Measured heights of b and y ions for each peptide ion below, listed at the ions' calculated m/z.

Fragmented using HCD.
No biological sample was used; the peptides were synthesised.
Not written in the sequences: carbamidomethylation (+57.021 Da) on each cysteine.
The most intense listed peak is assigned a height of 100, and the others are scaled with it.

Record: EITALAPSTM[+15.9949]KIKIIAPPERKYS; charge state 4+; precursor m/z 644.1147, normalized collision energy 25
106.050 17 y1
243.134 27 b2
269.113 3 y2
277.158 3 y4^2
344.182 8 b3
397.208 26 y3
415.219 8 b4
438.732 100 y7^2
472.285 6 y12^3
474.251 15 y8^2
528.303 6 b5
587.335 11 y10^2
599.018 4 b17^3
636.847 10 b12^2
651.382 9 y11^2
659.040 48 y17^3
682.719 36 y18^3
720.413 14 y19^3
744.092 5 y20^3
757.437 20 b14^2
777.775 18 y21^3
779.405 40 y6
813.979 5 b15^2
849.497 20 b16^2
876.457 54 y7
947.495 14 y8
988.056 6 y17^2
1060.579 5 y9

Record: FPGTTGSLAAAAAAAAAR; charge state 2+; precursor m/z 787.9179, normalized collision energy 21
175.119 11 y1
245.128 10 b2
302.150 11 b3
388.230 18 y4
403.198 26 b4
459.267 17 y5
504.245 23 b5
530.305 22 y6
561.267 15 b6
601.342 36 y7
648.299 18 b7
665.857 11 y16^2
672.379 34 y8
714.384 100 y17^2
743.416 68 y9
761.383 35 b8
814.453 94 y10
832.420 32 b9
903.457 36 b10
927.537 29 y11
974.494 20 b11
1014.569 16 y12
1045.531 10 b12
1071.591 48 y13
1172.638 34 y14
1330.707 18 y16

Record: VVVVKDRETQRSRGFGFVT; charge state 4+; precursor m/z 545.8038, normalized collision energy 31
120.066 5 y1
199.144 8 b2
219.134 1 y2
298.213 1 b3
514.271 2 y13^3
552.613 1 y14^3
595.311 3 y15^3
605.671 1 b16^3
628.331 16 y11^2
628.334 16 y16^3
654.694 9 b17^3
661.357 100 y17^3
687.717 7 b18^3
692.852 1 y12^2
694.380 32 y18^3
770.903 1 y13^2

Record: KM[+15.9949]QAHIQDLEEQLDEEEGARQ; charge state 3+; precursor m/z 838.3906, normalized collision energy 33
147.076 21 y1
276.138 4 b2
303.178 18 y2
306.650 17 b5^2
363.192 7 b6^2
374.215 7 y3
404.196 4 b3
427.221 20 b7^2
431.236 63 y4
475.233 6 b4
484.735 100 b8^2
541.277 32 b9^2
560.279 49 y5
605.798 34 b10^2
612.292 29 b5
670.319 29 b11^2
689.321 47 y6
725.376 28 b6
734.348 23 b12^2
790.891 5 b13^2
818.364 61 y7
848.404 4 b14^2
853.435 9 b7
933.391 100 y8
951.440 2 y16^2
968.462 11 b8
1019.969 2 y17^2
1046.475 54 y9
1081.546 7 b9
1174.533 18 y10
1210.589 6 b10
1303.576 9 y11
1339.631 4 b11
1432.619 5 y12

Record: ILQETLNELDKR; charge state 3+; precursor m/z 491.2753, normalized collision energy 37
152.111 1 y2^2
175.119 51 y1
227.175 62 b2
266.166 3 y4^2
303.214 100 y2
330.687 2 y5^2
355.234 3 b3
387.709 13 y6^2
418.241 27 y3
444.251 13 y7^2
494.775 12 y8^2
531.325 35 y4
559.296 10 y9^2
623.325 6 y10^2
660.367 35 y5
679.867 3 y11^2
774.410 75 y6
887.495 33 y7
988.542 43 y8
1117.585 26 y9

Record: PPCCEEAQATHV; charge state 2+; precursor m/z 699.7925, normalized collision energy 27
195.113 1 b2
255.145 96 y2
355.143 8 b3
356.193 25 y3
427.230 17 y4
515.174 2 b4
555.289 6 y5
602.740 17 y10^2
626.326 12 y6
641.253 99 b11^2
644.217 8 b5
651.266 100 y11^2
755.368 6 y7
773.259 15 b6
844.296 12 b7
884.411 6 y8
972.355 20 b8
1043.392 27 b9
1144.440 64 b10
1204.472 8 y10
1301.525 6 y11

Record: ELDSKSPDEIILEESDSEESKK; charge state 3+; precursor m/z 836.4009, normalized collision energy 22
147.113 16 y1
243.134 21 b2
358.161 15 b3
362.240 12 y3
455.212 8 y8^2
501.225 10 b9^2
557.767 58 b10^2
573.288 21 b5
584.254 16 y10^2
614.309 47 b11^2
640.796 35 y11^2
660.320 13 b6
670.851 24 b12^2
697.338 12 y12^2
707.357 51 y6
735.372 18 b13^2
818.402 35 y14^2
822.384 47 y7
843.409 14 b15^2
909.416 41 y8
924.441 33 y16^2
967.957 100 y17^2
1001.442 16 b9
1032.005 15 y18^2
1038.459 38 y9
1075.521 37 y19^2
1114.526 46 b10
1133.034 40 y20^2
1167.501 50 y10
1227.610 39 b11
1280.585 50 y11

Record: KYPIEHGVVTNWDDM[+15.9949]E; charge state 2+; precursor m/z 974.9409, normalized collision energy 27
148.060 9 y1
292.166 50 b2
295.096 97 y2
410.123 60 y3
502.302 11 b4
525.150 35 y4
619.830 7 b11^2
631.345 21 b5
711.229 32 y5
768.404 46 b6
770.383 39 b13^2
825.272 17 y6
825.425 14 b7
827.897 100 b14^2
829.362 38 y14^2
901.414 62 b15^2
924.494 63 b8
926.320 38 y7
1023.562 74 b9
1025.388 23 y8
1124.610 29 b10
1181.478 11 y10
1238.653 35 b11
1318.537 15 y11
1424.732 14 b12
1539.759 13 b13

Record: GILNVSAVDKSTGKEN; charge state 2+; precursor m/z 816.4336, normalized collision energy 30
133.061 6 y1
171.113 19 b2
262.103 9 y2
284.197 22 b3
390.198 7 y3
398.240 27 b4
447.220 11 y4
497.308 27 b5
548.267 10 y5
568.283 7 y11^2
584.340 6 b6
617.817 9 y12^2
635.299 19 y6
655.377 5 b7
674.839 31 y13^2
685.886 3 b14^2
731.381 48 y14^2
750.407 31 b15^2
754.446 6 b8
763.394 24 y7
869.473 3 b9
878.421 28 y8
977.490 25 y9
1048.527 27 y10
1084.600 7 b11
1135.559 100 y11
1185.647 3 b12
1234.627 22 y12
1242.669 5 b13
1348.670 20 y13
1370.764 2 b14
1461.754 4 y14

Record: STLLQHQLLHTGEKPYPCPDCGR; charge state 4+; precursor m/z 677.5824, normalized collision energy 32
175.119 4 y1
189.087 29 b2
302.171 24 b3
302.629 13 y5^2
392.171 39 y3
415.255 6 b4
431.171 50 y7^2
507.198 7 y4
558.577 8 y14^3
586.333 5 b10^2
604.251 100 y5
616.332 6 b16^3
625.276 8 y10^2
680.373 5 b6
702.026 5 b18^3
718.308 7 y12^2
722.339 27 y18^3
764.281 14 y6
765.025 9 y19^3
768.832 30 y13^2
793.936 7 b14^2
802.720 16 y20^3
808.431 13 b7
837.362 20 y14^2
840.414 17 y21^3
842.462 5 b15^2
861.334 83 y7
893.904 9 y15^2
921.515 5 b8
923.994 8 b16^2
950.446 9 y16^2
1024.397 10 y8
1034.599 8 b9
1083.004 7 y18^2
1121.450 37 y9
1310.642 4 y22^2